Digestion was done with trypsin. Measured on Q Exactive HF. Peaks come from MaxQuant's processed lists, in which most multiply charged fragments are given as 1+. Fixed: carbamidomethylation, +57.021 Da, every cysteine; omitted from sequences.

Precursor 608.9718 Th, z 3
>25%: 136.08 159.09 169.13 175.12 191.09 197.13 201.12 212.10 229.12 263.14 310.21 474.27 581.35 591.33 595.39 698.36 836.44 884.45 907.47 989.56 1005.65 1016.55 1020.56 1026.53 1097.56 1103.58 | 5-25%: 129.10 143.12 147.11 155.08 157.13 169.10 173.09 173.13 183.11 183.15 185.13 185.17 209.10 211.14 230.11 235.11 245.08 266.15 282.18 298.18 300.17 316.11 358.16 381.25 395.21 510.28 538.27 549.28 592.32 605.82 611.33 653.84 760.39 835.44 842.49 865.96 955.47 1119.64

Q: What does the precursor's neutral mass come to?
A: 1823.894 Da [(m/z − 1.00728) × 3].

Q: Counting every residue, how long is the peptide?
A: 16 amino acid residues.

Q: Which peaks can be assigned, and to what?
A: y1 = 175.12, y4 = 474.27, y5 = 611.33, y6 = 698.36, y7 = 884.45, y8 = 955.47, y9 = 1026.53, y10 = 1097.56, y10²⁺ = 549.28, y11²⁺ = 605.82, b2 = 229.12, b3 = 358.16, a2 = 201.12, int DEA = 316.11, W immonium = 159.09

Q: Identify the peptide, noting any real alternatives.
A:
#1 LDEAWLAAAWSHPTTR (0.99)